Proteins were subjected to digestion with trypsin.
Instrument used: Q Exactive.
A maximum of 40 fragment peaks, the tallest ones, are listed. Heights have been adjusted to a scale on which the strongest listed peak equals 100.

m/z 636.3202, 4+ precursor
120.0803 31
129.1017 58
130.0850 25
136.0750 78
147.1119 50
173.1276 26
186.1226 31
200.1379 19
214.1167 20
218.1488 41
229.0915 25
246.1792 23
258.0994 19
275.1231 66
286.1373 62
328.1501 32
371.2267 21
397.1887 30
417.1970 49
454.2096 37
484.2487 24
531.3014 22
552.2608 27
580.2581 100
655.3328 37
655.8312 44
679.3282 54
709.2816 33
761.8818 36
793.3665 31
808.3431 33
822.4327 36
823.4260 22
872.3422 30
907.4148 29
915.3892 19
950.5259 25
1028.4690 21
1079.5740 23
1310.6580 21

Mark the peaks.
147.11 = y1 +K, 218.15 = y2 +A, 822.43 = y7, 950.53 = y8 +K, 1079.57 = y9 +E, 655.33 = y11++ +TE, 761.88 = y13++ +NV, 275.12 = b2 +HH, 417.20 = b4 +AA, 580.26 = b5 +Y, 679.33 = b6 +V, 793.37 = b7 +N, 397.19 = b7++, 907.41 = b8 +N, 454.21 = b8++, 129.10 = y1-H2O, 130.09 = y1-NH3, 200.14 = y2-H2O, 328.15 = b3-H2O, 552.26 = a5, 186.12 = internal-VN-CO, 214.12 = internal-VN, 229.09 = internal-NN, 136.08 = imm. Y, 655.83 = y11++ iso1

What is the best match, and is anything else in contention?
{"HHAAYVNNLNVTEEKYQEALAK": "almost certain"}

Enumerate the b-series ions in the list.
b2, b4, b5, b6, b7 and b8.

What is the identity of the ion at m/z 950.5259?
m/z 950.5259 = y8; the last 8 residues (KYQEALAK), charge 1+.